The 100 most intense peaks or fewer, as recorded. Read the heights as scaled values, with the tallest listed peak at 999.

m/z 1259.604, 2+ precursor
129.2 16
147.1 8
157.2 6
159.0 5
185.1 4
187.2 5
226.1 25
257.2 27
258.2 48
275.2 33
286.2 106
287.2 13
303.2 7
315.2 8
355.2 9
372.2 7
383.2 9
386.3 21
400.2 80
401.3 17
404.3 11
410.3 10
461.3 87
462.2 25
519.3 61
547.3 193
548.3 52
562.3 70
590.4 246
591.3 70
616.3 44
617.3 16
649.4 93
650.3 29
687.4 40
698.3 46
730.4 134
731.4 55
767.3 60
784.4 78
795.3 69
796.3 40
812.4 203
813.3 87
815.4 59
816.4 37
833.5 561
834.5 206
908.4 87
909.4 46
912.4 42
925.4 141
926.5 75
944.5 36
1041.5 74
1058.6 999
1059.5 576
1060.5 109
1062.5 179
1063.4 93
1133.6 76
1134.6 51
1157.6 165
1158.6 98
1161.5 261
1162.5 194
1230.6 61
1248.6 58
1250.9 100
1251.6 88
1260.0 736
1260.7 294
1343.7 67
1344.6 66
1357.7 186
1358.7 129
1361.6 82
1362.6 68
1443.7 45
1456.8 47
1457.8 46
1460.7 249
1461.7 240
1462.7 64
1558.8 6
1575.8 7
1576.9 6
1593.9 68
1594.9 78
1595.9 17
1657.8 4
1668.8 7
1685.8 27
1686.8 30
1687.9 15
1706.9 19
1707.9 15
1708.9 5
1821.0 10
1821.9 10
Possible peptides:
#1 RENFC(+47.98)NIHVSLVPQPSSTGEQK	high
Elemental formula: C105H168N32O38S | Calculated monoisotopic mass: 2517.1918 Da | Share of listed intensity explained: 74% | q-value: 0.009 | Protein match: CTP synthase 1 (CTPS1, P17812) | Residues: 172-193 | Precursor neutral mass: 2517.193 Da | Order taken from the database: R1-E2, P13-Q14, P15-S16, Q21-K22
Peak assignments: [(257.2, "y2-H2O+"), (275.2, "y2+"), (286.2, "b2+"), (372.2, "a3+"), (383.2, "b3-NH3+"), (386.3, "y3-H2O+"), (400.2, "b3+"), (401.3, "b3+ M+1"), (404.3, "y3+"), (461.3, "y4+"), (462.2, "y4+ M+1"), (519.3, "a4+"), (547.3, "b4+"), (548.3, "b4+ M+1"), (562.3, "y5+"), (649.4, "y6+"), (650.3, "y6+ M+1"), (698.3, "b5+"), (784.4, "a6+"), (795.3, "b6-NH3+"), (796.3, "b6-NH3+ M+1"), (812.4, "b6+"), (813.3, "b6+ M+1"), (815.4, "y8-H2O+"), (833.5, "y8+"), (834.5, "y8+ M+1"), (908.4, "b7-NH3+"), (909.4, "b7-NH3+ M+1"), (925.4, "b7+"), (926.5, "b7+ M+1"), (944.5, "y9-NH3+"), (1041.5, "y10-NH3+"), (1058.6, "y10+"), (1059.5, "y10+ M+1"), (1062.5, "b8+"), (1063.4, "b8+ M+1"), (1133.6, "a9+"), (1157.6, "y11+"), (1158.6, "y11+ M+1"), (1161.5, "b9+"), (1162.5, "b9+ M+1"), (1230.6, "b10-H2O+"), (1248.6, "b10+"), (1250.9, "p-H2O++"), (1343.7, "b11-H2O+"), (1357.7, "y13+"), (1358.7, "y13+ M+1"), (1361.6, "b11+"), (1362.6, "b11+ M+1"), (1443.7, "b12-NH3+"), (1456.8, "y14+"), (1457.8, "y14+ M+1"), (1460.7, "b12+"), (1461.7, "b12+ M+1"), (1575.8, "y15-H2O+"), (1593.9, "y15+"), (1594.9, "y15+ M+1"), (1668.8, "b14-NH3+"), (1685.8, "b14+"), (1686.8, "b14+ M+1")]

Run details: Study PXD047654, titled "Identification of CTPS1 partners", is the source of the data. The sample analysed here came from Homo sapiens. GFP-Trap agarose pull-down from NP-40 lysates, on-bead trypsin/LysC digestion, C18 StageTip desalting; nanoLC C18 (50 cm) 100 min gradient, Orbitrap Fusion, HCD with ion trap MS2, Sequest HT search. Experimental condition: strain: HEK293T; material: cells; extract: GFP-Trap immunoprecipitate, on-bead tryptic digest. The proteins were cleaved with trypsin. Spectra were recorded on Orbitrap Fusion using HCD fragmentation. Low-resolution MS/MS; allow 0.5 m/z on fragment masses.